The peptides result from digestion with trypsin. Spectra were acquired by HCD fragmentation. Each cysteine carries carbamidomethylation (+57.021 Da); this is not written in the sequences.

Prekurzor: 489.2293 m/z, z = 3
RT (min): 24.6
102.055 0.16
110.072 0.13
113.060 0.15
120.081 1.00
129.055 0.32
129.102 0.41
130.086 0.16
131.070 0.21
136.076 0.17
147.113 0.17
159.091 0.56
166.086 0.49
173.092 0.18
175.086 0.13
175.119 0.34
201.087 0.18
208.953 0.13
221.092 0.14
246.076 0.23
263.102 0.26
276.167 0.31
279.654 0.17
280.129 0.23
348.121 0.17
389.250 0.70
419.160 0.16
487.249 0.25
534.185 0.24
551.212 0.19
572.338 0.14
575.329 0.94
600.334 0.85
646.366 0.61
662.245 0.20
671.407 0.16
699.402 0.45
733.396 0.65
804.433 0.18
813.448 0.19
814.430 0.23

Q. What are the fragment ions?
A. 175.119 -> y1 +R; 276.167 -> y2 +T; 389.250 -> y3 +L; 575.329 -> y4 +W; 646.366 -> y5 +A; 733.396 -> y6 +S; 804.433 -> y7 +A; 201.087 -> b2 +AE; 348.121 -> b3 +M[+15.9949]; 419.160 -> b4 +A; 534.185 -> b5 +D; 662.245 -> b6 +Q; 279.654 -> y4-NH3^2+; 173.092 -> a2; 102.055 -> immonium E; 159.091 -> immonium W

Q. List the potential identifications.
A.
1) AEM[+15.9949]ADQASAWLTR - very high

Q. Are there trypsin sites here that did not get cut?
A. There are none.

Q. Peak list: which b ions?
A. b2, b3, b4, b5 and b6.

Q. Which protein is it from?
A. Complement C4-A (C4A, P0C0L4), residues 1279 to 1291.

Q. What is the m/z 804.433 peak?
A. The m/z 804.433 peak is y7, meaning the last 7 residues (ASAWLTR), charge 1+.